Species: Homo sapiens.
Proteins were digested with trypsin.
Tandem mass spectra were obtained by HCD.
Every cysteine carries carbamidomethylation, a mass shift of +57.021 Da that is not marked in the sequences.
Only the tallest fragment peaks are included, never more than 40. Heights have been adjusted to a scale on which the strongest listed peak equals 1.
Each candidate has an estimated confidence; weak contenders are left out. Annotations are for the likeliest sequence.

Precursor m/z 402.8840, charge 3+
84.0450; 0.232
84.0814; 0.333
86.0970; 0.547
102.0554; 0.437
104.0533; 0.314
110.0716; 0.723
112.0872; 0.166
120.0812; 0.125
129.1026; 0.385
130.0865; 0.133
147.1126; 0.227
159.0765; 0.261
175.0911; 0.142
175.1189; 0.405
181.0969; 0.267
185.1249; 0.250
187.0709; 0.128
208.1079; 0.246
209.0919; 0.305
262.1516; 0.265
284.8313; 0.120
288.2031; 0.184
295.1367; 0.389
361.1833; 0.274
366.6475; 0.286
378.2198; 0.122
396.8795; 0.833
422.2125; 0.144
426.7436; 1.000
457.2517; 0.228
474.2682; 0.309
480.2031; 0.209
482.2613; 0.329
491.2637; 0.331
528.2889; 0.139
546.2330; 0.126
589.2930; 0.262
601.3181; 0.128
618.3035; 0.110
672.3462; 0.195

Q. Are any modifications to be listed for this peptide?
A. No modification to report.

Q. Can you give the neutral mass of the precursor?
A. (m/z − 1.00728) × 3 = 1205.630 Da.

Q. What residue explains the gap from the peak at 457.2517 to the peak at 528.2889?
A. A difference of 71.0372 is observed; it matches alanine (A), residue mass 71.0371.

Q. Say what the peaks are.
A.
y1: 175.1189
y4: 457.2517
y5: 528.2889
y7^2: 378.2198
y8^2: 426.7436
y8^3: 284.8313
y9^2: 491.2637
y9-H2O^2: 482.2613
b2-H2O: 208.1079
b2-NH3: 209.0919
precursor-H2O^3: 396.8795
E-H2O immonium: 84.0450
E immonium: 102.0554
R-NH3 immonium: 112.0872

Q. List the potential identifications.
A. QPEPARAPQGR
Reliability: 99%